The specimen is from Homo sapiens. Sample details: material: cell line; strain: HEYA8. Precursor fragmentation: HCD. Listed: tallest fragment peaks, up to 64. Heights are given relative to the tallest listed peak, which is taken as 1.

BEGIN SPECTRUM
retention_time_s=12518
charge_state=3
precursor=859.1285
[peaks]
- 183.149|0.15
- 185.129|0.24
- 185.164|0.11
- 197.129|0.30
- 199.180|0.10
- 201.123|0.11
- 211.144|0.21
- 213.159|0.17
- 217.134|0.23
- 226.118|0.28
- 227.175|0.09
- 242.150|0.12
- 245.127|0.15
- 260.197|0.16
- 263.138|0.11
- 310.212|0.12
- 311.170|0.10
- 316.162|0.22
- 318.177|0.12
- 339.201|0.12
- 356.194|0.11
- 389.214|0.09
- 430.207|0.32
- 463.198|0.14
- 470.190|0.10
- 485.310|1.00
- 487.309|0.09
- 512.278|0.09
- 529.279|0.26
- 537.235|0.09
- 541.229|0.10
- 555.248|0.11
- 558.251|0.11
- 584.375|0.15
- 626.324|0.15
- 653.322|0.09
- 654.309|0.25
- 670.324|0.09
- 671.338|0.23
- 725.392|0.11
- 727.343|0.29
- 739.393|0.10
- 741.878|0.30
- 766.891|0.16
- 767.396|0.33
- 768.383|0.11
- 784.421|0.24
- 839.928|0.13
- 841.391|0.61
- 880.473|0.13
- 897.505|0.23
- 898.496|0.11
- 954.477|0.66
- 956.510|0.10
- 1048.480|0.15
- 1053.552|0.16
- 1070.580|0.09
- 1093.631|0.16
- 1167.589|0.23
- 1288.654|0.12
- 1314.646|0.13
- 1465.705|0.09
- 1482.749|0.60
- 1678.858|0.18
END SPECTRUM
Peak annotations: 318.177 y3 +GNK | 389.214 y4 +A | 670.324 y7 +GSH | 727.343 y8 +G | 841.391 y9 +N | 954.477 y10 +I | 1053.552 y11 +V | 1167.589 y12 +N | 1314.646 y13 +F | 1482.749 y15 +PA | 741.878 y15²⁺ | 1678.858 y17 +PV | 839.928 y17²⁺ | 185.129 b2 +LA | 242.150 b3 +G | 356.194 b4 +N | 558.251 b6 +SD | 671.338 b7 +L | 784.421 b8 +I | 897.505 b9 +L | 1093.631 b11 +PV | 1465.705 y15-NH3 | 541.229 b6-NH3 | 653.322 b7-H2O | 654.309 b7-NH3 | 767.396 b8-NH3 | 880.473 b9-NH3 | 183.149 internal-LP-CO | 185.164 internal-VI-CO | 197.129 internal-PV | 199.180 internal-LI-CO | 211.144 internal-LP | 213.159 internal-VI | 227.175 internal-LI | 310.212 internal-LPV | 430.207 internal-PAFN | 529.279 internal-PAFNV
Possible peptides:
* LAGNSDLILPVPAFNVINGGSHAGNK - very strong, 99%
Modifications: none
Molecular formula: C114H183N33O35
Calculated mass: 2574.3554 Da
Mass error: +3.2 ppm
Species: Homo sapiens